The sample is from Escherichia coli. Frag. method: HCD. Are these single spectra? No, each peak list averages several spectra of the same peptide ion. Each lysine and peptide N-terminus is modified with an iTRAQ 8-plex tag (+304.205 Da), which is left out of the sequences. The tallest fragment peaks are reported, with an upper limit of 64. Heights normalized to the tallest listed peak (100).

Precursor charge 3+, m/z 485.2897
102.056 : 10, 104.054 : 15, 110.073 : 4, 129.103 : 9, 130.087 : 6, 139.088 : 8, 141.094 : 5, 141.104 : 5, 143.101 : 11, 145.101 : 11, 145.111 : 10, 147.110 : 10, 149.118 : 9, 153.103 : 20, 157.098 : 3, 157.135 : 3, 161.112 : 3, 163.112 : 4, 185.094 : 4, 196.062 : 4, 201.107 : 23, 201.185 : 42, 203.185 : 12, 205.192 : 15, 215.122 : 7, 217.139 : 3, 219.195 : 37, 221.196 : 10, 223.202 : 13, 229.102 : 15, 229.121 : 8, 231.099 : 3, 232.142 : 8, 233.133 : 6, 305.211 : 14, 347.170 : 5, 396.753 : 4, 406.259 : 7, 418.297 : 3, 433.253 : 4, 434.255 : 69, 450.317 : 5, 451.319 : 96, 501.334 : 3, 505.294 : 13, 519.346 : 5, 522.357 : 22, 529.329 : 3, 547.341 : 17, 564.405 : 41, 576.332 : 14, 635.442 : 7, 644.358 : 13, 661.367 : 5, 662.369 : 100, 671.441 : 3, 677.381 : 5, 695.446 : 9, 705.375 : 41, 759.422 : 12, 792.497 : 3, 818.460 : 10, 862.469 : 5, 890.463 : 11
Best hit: ELDPMIK (confident)
Molecular formula: C51[13C]14H112N14[15N]2O18S | Calculated monoisotopic mass: 1452.8472 Da | Matched intensity: 53% | Bond coverage: 6 of 6 | From protein: Formate acetyltransferase 1 (pflB, P09373) | Position in protein: 129-135 | Residues the ladder does not order: none
Assigned peaks: y1 = 451.319, y2 = 564.405, y3 = 695.446, y4 = 792.497, y4++ = 396.753, b1 = 434.255, b2 = 547.341, b3 = 662.369, b4 = 759.422, b5 = 890.463, b2-H2O = 529.329, b3-H2O = 644.358, a1 = 406.259, a2 = 519.346, a5 = 862.469, int PM-CO = 201.107, int PM = 229.102, int LD = 229.121, Imm-E = 102.056, Imm-M = 104.054, intact tag = 305.211